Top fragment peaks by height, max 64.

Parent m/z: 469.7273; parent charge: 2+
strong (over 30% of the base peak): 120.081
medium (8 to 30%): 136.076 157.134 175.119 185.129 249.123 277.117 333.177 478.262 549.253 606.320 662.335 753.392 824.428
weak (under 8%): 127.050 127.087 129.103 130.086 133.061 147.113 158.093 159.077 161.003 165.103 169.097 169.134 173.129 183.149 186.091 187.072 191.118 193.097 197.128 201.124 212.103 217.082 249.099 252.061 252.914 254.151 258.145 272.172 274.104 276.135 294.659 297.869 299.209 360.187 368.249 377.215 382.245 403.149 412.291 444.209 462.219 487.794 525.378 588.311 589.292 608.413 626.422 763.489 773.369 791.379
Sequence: FELSEGEK
Posterior probability: 99%
Molecular formula: C41H63N9O16; Monoisotopic mass: 937.4393 Da; Mass error: +0.8 ppm; Explained intensity: 54%; Protein: Ras GTPase-activating-like protein IQGAP1 (PTSG_00372, F2TWA6); Position in protein: 1240-1247; Residues whose order the peaks leave open: G6-E7
Explained peaks:
| m/z | ion |
|---|---|
| 120.081 | imm. F |
| 249.123 | a2 |
| 662.335 | y6 |
| 549.253 | y5 |
| 333.177 | y3 |
| 277.117 | b2 |
| 791.379 | y7 |
| 129.103 | y1-18 |
| 147.113 | y1 |
| 462.219 | y4 |
| 773.369 | y7-18 |
| 173.129 | internal-LS-28 |
| 130.086 | y1-17 |
| 187.072 | internal-EG |
| 201.124 | internal-LS |
| 444.209 | y4-18 |
| 403.149 | internal-SEGE |
| 159.077 | internal-EG-28 |
| 217.082 | internal-SE |
| 274.104 | internal-SEG |
| 258.145 | y2-18 |

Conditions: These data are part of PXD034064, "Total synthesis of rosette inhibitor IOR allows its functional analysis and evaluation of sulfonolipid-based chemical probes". Protein cleavage by trypsin.